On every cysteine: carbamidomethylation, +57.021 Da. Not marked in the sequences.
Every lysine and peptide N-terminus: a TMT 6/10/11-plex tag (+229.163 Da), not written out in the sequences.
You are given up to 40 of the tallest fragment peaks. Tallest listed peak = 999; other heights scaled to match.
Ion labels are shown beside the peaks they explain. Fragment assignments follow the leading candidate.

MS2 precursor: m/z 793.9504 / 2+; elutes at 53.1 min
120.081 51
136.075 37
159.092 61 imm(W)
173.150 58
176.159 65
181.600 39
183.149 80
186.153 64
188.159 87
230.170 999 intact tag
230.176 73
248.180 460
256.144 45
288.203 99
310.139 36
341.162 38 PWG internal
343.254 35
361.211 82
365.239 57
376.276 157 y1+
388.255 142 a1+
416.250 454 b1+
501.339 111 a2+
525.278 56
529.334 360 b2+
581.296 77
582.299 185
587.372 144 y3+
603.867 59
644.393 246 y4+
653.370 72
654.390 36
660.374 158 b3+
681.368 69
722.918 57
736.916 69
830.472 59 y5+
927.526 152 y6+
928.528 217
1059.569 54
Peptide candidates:
#1 WLMPWGPNK	99%
Chemical formula: C71[13C]8H117N15[15N]2O15S | Error: +1.1 ppm | Share of listed intensity explained: 57% | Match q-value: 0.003 | Protein match: Protein wntless homolog (Wls, Q6P689) | Residues: 62-70 | Precursor neutral mass: 1585.886 Da | Order not shown by the fragments: P7-N8

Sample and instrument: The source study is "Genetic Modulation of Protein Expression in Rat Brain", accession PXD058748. Species sampled: Rattus norvegicus. Conditions of this sample: material: whole brain. Proteins were proteolysed with trypsin. Tandem mass spectra were obtained on Orbitrap Fusion by means of HCD fragmentation.